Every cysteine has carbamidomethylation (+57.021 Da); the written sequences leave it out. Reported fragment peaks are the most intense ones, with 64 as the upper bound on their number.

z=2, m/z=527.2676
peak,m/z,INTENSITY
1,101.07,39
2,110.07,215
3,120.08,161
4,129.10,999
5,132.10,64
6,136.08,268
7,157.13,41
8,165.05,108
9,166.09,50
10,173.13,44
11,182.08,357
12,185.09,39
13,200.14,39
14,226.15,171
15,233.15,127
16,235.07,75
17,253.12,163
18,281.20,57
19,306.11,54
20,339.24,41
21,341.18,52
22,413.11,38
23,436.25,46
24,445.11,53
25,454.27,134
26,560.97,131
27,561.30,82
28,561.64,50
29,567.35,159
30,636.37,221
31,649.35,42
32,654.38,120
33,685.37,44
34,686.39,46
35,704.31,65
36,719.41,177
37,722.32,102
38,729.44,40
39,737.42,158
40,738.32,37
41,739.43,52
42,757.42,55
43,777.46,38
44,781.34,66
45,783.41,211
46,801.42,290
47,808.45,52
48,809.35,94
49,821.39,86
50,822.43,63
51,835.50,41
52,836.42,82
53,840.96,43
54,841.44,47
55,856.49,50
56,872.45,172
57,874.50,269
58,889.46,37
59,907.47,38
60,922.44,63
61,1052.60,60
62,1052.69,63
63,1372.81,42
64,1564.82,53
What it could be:
#1 DPKLLSM(ox)AY, 99%
Elemental formula: C47H76N10O15S
Calculated mass: 1052.5212 Da
Explained intensity: 38%
Bond coverage: 7 of 8
From protein: Proteasome adapter and scaffold protein ECM29 (ECPAS, Q5VYK3)
Location: 412-420
Order not shown by the fragments: D1-P2
Fragment ions: 182.08 [y1], 801.42 [b7], 874.50 [y8-64], 136.08 [Imm-Y], 636.37 [b6-18], 872.45 [b8], 253.12 [y2], 567.35 [b5], 737.42 [b7-64], 454.27 [b4], 654.38 [b6], 306.11 [internal SM(ox)A], 341.18 [b3], 841.44 [y7], 686.39 [internal PKLLSM(ox)], 436.25 [b4-18], 649.35 [y6-64], 339.24 [internal PKL], 185.09 [a2]

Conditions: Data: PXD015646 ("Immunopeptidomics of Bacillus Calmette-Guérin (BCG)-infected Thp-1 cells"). Sample conditions: organism: Homo sapiens infected with Mycobacterium bovis BCG; strain: THP-1; material: macrophage-like cells (PMA-differentiated); treatment: infection with BCG-GFP; extract: HLA class I-bound peptides (W6/32 immunoprecipitation); fraction: pooled even HPLC fractions. Was there a digestion step? No, the peptides were measured without protease treatment. Instrument | Orbitrap Fusion Lumos.